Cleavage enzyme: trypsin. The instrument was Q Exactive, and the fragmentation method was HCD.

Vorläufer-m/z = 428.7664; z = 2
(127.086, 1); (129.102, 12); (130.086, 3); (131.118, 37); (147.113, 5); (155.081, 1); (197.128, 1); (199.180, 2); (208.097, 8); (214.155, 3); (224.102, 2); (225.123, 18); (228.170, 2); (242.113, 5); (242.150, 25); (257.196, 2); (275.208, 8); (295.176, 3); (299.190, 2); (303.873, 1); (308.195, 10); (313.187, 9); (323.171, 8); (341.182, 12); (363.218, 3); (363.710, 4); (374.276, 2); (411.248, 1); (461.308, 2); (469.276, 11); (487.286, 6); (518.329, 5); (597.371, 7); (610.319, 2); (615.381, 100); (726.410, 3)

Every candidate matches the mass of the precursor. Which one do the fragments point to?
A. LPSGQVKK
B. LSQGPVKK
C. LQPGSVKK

The peptide is LQPGSVKK (C).

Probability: 0.99
Assigned peaks: 127.086 = internal PG-28; 129.102 = y1-18; 130.086 = y1-17; 147.113 = y1; 155.081 = internal PG; 214.155 = a2; 224.102 = internal PGS-18; 225.123 = b2-17; 228.170 = internal VK; 242.113 = internal PGS; 242.150 = b2; 257.196 = y2-18; 275.208 = y2; 299.190 = y6-18(2+); 308.195 = y6(2+); 341.182 = internal PGSV; 363.218 = y7-18(2+); 363.710 = y7-17(2+); 374.276 = y3; 461.308 = y4; 469.276 = internal PGSVK; 518.329 = y5; 597.371 = y6-18; 615.381 = y6; 726.410 = y7-17